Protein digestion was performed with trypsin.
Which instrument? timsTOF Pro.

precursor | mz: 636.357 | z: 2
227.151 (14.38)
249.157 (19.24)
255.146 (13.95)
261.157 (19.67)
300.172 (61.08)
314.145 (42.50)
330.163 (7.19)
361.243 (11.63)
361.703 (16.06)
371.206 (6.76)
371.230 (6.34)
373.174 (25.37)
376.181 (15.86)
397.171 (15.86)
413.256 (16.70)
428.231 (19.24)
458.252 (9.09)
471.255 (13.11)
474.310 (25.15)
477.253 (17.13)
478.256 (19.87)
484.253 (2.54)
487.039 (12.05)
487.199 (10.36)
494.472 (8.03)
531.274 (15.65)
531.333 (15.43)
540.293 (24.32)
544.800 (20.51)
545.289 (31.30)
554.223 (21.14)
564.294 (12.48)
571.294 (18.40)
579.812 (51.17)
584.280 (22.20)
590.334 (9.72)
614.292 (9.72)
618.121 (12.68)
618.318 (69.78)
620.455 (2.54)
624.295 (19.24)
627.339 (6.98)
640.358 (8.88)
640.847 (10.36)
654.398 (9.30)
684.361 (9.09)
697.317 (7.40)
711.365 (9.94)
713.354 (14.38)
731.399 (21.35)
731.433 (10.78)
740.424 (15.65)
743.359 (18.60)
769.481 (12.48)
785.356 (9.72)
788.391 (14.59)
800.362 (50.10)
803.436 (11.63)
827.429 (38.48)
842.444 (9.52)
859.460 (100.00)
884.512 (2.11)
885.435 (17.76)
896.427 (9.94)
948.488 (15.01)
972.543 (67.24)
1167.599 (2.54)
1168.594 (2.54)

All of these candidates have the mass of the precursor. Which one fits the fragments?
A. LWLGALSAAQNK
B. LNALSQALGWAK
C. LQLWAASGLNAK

A; LWLGALSAAQNK.

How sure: very strong, 99%
Fragment ions: 859.460 -> y9, 618.318 -> y6, 972.543 -> y10, 300.172 -> b2, 579.812 -> y11^2+, 314.145 -> internal AQN, 731.399 -> y7, 478.256 -> y10-17^2+, 261.157 -> y2, 428.231 -> internal WLGA, 571.294 -> y11-17^2+, 413.256 -> b3, 842.444 -> y9-17, 654.398 -> b6